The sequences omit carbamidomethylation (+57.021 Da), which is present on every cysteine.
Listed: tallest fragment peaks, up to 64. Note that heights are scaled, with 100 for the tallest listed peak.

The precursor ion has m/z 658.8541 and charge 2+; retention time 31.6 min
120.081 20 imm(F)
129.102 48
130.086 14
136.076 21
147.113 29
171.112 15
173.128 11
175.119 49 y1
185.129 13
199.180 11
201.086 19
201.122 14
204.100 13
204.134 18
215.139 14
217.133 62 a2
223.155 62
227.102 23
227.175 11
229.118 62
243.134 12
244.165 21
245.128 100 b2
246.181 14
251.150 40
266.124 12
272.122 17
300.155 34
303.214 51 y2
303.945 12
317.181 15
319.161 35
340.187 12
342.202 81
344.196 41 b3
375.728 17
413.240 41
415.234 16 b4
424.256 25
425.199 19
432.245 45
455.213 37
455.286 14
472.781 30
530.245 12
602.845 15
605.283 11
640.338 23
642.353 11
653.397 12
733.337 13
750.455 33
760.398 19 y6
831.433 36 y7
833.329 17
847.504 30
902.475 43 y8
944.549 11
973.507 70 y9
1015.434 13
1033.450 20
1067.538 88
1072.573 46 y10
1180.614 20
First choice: PFVAAANIDDKR - 99%
Cleavages seen: 7 of 11
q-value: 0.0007
Peptide ends: one end was not made by the enzyme
Stretches of unproven order: P1-F2, N7-D10

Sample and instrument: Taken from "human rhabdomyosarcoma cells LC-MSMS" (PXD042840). The sample is from Homo sapiens. Recorded for this sample: strain: RD cell line; EV-A71 strain H; material: cells; medium: DMEM with 2% FBS; treatment: EV-A71 infection + vehicle (PBS); dose: MOI 0.01; time: 24 h. For digestion, trypsin was used. Data were collected with HCD fragmentation on Q Exactive HF.